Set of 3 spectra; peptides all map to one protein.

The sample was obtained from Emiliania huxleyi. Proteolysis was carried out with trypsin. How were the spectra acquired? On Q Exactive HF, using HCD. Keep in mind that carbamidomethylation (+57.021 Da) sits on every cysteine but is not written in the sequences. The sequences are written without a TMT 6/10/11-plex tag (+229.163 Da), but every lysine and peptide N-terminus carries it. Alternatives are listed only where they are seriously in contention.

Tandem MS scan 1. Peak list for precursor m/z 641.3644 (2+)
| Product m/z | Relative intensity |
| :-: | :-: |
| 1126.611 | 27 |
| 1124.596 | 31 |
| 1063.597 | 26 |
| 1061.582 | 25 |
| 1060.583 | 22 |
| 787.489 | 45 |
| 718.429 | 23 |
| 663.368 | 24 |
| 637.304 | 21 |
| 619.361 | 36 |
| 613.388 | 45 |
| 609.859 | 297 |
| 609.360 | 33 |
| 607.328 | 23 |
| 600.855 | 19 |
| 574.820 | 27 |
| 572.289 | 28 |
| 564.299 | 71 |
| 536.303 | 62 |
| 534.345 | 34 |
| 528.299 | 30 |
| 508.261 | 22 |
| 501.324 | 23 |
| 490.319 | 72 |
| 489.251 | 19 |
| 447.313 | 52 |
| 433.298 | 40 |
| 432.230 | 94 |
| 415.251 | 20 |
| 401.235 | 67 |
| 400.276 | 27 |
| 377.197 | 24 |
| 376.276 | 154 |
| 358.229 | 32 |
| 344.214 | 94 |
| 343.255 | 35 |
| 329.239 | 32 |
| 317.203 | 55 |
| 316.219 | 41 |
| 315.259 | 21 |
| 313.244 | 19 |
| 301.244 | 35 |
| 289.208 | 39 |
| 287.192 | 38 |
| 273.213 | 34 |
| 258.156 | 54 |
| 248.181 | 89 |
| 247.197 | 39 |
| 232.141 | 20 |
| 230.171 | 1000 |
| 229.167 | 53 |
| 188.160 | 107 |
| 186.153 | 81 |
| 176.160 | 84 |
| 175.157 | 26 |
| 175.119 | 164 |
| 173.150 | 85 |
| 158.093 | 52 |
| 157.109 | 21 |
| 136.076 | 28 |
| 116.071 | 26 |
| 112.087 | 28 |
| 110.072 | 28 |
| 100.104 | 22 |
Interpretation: NGYVEGGK (confidence 99%)
Matched peaks: 136.076 -> immonium Y, 230.171 -> intact tag, 316.219 -> a1+, 344.214 -> b1+, 376.276 -> y1+, 401.235 -> b2+, 433.298 -> y2+, 490.319 -> y3+, 536.303 -> a3+, 564.299 -> b3+, 619.361 -> y4+, 663.368 -> b4+, 718.429 -> y5+

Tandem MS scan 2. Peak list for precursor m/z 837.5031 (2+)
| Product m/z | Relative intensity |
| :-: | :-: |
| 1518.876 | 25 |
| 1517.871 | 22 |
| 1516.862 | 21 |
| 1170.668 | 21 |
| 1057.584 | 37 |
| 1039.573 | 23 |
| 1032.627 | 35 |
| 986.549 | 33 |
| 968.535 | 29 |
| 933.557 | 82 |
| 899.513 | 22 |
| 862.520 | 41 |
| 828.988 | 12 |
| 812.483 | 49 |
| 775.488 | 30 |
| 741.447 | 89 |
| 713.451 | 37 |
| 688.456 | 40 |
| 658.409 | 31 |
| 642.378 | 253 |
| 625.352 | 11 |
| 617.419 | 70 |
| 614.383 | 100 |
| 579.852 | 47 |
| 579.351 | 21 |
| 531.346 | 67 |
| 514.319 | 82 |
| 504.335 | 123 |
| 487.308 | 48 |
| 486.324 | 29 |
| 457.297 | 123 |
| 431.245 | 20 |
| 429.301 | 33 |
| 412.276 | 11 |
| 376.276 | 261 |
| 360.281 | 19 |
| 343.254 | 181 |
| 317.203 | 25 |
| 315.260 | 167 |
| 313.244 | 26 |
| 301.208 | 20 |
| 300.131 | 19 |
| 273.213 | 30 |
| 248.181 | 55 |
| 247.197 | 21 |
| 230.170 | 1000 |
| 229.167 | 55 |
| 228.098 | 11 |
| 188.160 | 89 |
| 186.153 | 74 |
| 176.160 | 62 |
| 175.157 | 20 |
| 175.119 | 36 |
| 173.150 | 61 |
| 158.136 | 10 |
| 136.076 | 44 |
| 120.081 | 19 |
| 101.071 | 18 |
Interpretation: LNGQVASSALQK (confidence 99%)
Matched peaks: 101.071 -> immonium Q, 230.170 -> intact tag, 300.131 -> internal NGQ, 315.260 -> a1+, 343.254 -> b1+, 376.276 -> y1+, 429.301 -> a2+, 457.297 -> b2+, 486.324 -> a3+, 487.308 -> y2-NH3+, 504.335 -> y2+, 514.319 -> b3+, 614.383 -> a4+, 617.419 -> y3+, 625.352 -> b4-NH3+, 642.378 -> b4+, 688.456 -> y4+, 713.451 -> a5+, 741.447 -> b5+, 775.488 -> y5+, 812.483 -> b6+, 828.988 -> parent-NH3++, 862.520 -> y6+, 899.513 -> b7+, 933.557 -> y7+, 968.535 -> b8-H2O+, 986.549 -> b8+, 1032.627 -> y8+, 1039.573 -> b9-H2O+, 1057.584 -> b9+, 1170.668 -> b10+

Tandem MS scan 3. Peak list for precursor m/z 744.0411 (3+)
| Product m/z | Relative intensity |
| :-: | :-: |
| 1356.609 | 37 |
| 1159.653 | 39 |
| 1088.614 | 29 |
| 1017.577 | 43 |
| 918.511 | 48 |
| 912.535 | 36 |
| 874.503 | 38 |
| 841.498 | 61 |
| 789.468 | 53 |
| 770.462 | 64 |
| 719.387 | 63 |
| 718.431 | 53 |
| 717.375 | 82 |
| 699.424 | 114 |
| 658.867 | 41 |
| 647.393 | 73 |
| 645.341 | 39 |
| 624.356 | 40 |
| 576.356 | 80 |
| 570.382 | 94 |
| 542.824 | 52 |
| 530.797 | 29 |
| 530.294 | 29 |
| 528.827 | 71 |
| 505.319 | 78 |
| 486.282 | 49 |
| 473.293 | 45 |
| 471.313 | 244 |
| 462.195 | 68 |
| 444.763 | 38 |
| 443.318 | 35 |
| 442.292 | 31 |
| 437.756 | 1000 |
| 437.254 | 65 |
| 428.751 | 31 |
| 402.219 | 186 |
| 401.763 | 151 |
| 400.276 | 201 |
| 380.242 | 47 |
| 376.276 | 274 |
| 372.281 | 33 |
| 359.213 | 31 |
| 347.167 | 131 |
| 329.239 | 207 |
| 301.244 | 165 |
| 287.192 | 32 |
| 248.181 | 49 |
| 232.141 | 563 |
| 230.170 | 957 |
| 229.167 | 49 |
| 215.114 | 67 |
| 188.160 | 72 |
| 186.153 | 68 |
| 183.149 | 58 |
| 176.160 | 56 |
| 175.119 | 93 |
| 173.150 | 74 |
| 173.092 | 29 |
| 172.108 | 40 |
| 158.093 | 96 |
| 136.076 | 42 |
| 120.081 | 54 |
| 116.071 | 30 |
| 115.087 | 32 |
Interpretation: GDKDPIYSATFDDDGR (confidence 99%)
Matched peaks: 120.081 -> immonium F, 136.076 -> immonium Y, 158.093 -> y1-NH3+, 175.119 -> y1+, 215.114 -> y2-NH3+, 230.170 -> intact tag, 232.141 -> y2+, 287.192 -> b1+, 347.167 -> y3+, 380.242 -> b3++, 402.219 -> b2+, 428.751 -> b4-H2O++, 437.756 -> b4++, 462.195 -> y4+, 486.282 -> b5++, 542.824 -> b6++, 624.356 -> b7++, 658.867 -> b8-H2O++, 874.503 -> b4+, 1356.609 -> y12+

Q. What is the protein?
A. peptidylprolyl isomerase (EMIHUDRAFT_440955, R1F9L9).

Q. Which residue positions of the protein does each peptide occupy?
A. LNGQVASSALQK (94-105), NGYVEGGK (279-286), GDKDPIYSATFDDDGR (298-313).

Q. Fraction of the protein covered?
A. 9% of the protein: 36 of 412 residues.